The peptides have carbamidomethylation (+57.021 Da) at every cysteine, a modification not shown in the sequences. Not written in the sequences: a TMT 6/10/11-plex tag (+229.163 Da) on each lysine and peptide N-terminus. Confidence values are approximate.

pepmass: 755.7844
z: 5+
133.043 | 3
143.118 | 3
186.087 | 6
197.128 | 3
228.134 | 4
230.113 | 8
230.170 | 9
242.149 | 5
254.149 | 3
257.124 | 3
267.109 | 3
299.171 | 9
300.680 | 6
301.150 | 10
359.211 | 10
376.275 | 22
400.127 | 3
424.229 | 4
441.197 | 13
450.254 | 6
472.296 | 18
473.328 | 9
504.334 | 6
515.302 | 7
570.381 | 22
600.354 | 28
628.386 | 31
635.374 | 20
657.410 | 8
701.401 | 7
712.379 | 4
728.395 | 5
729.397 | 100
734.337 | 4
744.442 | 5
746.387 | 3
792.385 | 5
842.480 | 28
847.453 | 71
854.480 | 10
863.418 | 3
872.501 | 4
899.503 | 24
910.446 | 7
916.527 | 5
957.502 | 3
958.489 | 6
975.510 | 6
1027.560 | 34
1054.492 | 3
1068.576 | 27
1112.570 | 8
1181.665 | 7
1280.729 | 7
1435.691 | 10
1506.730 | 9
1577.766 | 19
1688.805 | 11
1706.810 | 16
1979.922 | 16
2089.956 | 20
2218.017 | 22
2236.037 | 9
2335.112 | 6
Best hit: EIQELGQLTQAVQQCIEAAGHEHQPDMQK
ID confidence: very strong
Alternative assignments: none found
Modifications: only the fixed ones
Chemical formula: C154[13C]8H262N44[15N]2O53S2
Calculated monoisotopic mass: 3773.8871 Da
Bonds covered: 22 of 28
Source protein: Vacuolar protein sorting-associated protein 16 homolog (VPS16, Q9H269)
Residues: 369-397
Residues the ladder does not order: L8-A11, G20-E22, P25-D26
Fragment assignments: 376.275 y1; 504.334 y2; 635.374 y3; 847.453 y5; 424.229 y5 2+; 975.510 y6; 1112.570 y7; 1435.691 y10; 1506.730 y11; 1577.766 y12; 1706.810 y13; 910.446 y14 2+; 1979.922 y15; 1054.492 y16 2+; 2236.037 y17; 2335.112 y18; 359.211 b1; 472.296 b2; 600.354 b3; 729.397 b4; 842.480 b5; 899.503 b6; 1027.560 b7; 957.502 y6-H2O; 958.489 y6-NH3; 1688.805 y13-H2O; 2089.956 y16-H2O; 2218.017 y17-H2O; 701.401 a4; 186.087 internal GQ; 228.134 internal VQ; 230.113 internal TQ; 242.149 internal IQ; 257.124 internal QQ; 267.109 internal HE; 299.171 internal LGQ; 301.150 internal TQA; 133.043 Imm-C(cam); 230.170 whole tag

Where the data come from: organism=Homo sapiens. Sample details: strain: hiPSC-derived retinal pigment epithelium (from IMR-90 fibroblast iPSCs); material: cells. Digestion: trypsin. Data were collected on Q Exactive. Fragments with a clear isotope pattern were recalculated as singly charged ions.